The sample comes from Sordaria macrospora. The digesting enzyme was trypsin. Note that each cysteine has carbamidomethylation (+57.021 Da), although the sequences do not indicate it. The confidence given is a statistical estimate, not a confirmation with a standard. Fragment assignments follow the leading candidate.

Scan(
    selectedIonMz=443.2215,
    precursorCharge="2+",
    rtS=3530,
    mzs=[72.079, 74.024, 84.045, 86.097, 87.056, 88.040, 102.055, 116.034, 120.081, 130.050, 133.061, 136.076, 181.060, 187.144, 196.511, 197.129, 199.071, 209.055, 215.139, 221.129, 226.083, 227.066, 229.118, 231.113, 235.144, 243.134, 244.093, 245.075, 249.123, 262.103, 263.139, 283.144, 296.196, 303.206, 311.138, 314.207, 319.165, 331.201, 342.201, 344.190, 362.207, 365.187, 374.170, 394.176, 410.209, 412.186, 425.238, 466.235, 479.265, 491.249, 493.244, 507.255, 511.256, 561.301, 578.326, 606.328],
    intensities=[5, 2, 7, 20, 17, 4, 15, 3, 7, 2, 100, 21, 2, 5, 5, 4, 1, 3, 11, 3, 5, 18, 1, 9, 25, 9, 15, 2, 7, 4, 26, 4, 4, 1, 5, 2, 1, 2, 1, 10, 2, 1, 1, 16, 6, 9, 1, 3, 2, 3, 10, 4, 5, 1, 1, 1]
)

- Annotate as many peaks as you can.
  y1	133.061
y2	262.103
b2	263.139
b3	410.209
b4	511.256
y1-NH3	116.034
y2-H2O	244.093
y2-NH3	245.075
b4-H2O	493.244
b5-H2O	606.328
a2	235.144
internal TL-CO	187.144
internal TL-H2O	197.129
internal TL	215.139
internal FT-CO	221.129
internal FT-H2O	231.113
internal LE	243.134
internal FT	249.123
internal YF-CO	283.144
internal YF	311.138
internal FTL	362.207
internal YFT-H2O	394.176
internal YFT	412.186
internal FTLE	491.249
immonium V	72.079
immonium E-H2O	84.045
immonium L/I	86.097
immonium N	87.056
immonium E	102.055
immonium F	120.081
immonium Y	136.076

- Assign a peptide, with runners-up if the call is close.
  VYFTLEN
Match probability: 0.95
Alternatives: nothing close

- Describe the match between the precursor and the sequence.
  The error is +0.5 ppm relative to the theoretical m/z of 443.2213.

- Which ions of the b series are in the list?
  b2, b3 and b4.